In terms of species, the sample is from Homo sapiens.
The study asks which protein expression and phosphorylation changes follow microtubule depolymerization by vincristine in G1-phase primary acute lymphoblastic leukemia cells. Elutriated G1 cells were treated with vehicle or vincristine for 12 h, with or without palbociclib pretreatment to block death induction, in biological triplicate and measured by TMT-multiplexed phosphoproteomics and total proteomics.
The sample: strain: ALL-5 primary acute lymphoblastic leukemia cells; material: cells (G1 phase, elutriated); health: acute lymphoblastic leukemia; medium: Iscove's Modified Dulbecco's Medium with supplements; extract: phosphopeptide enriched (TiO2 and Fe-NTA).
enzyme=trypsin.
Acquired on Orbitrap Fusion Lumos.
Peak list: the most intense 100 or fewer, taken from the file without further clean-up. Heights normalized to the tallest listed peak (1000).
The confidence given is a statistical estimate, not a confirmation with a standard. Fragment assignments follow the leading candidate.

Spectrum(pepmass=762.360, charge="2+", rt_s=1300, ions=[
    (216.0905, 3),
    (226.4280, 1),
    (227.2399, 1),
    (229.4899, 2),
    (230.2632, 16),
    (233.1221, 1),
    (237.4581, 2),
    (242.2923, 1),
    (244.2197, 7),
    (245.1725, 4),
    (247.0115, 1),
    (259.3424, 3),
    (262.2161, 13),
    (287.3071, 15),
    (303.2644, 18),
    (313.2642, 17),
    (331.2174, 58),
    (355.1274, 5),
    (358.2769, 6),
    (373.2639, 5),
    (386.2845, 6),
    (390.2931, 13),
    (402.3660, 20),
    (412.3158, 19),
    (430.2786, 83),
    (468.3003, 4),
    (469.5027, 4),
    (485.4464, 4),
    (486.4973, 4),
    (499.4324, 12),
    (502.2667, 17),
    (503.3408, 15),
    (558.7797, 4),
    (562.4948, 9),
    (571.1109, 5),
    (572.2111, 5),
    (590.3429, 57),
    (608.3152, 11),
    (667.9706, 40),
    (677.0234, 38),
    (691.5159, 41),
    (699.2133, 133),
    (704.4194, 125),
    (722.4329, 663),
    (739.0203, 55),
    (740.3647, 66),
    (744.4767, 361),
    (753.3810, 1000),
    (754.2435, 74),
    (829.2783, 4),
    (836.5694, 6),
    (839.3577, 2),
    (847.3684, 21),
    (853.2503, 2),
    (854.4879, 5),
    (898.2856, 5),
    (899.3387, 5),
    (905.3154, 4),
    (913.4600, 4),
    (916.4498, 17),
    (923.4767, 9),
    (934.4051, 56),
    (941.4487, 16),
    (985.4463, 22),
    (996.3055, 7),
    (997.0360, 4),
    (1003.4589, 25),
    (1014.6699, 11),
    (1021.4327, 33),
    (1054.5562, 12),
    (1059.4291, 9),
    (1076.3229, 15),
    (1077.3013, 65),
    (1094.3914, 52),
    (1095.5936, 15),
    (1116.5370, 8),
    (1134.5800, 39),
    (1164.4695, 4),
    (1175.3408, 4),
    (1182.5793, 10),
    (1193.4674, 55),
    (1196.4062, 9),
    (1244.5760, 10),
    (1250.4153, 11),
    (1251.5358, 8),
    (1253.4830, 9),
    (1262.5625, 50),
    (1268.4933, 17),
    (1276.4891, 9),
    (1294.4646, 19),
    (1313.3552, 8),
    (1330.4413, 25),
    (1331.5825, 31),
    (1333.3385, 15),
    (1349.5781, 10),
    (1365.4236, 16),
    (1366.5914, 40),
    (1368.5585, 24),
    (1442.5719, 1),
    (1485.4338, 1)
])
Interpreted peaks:
mz,ion
331.2174,b1
430.2786,b2
572.2111,Y[+79.9663]LQS internal
753.3810,precursor-H2O++
847.3684,y6
934.4051,y7
1021.4327,b6
1094.3914,y8
1116.5370,b7-H2O
1193.4674,y9
1244.5760,b8-H2O
1262.5625,b8
1331.5825,b9-H2O
1349.5781,b9
Possible identities: {"[+229.1629]-TVC[+57.0215]STY[+79.9663]LQSR": "85%", "[+229.1629]-TVC[+57.0215]STYLQS[+79.9663]R": "10%"}
Modified residues: a TMT 6/10/11-plex tag on the N-terminus, carbamidomethylation on C3 and phosphorylation on Y6; Chemical formula: C58[13C]4H104N16[15N]O23PS; Matched intensity: 38%; Protein: Homeodomain-interacting protein kinase 3 (HIPK3, Q9H422); Neutral mass: 1522.705 Da; Stretches of unproven order: T5-Y6, L7-Q8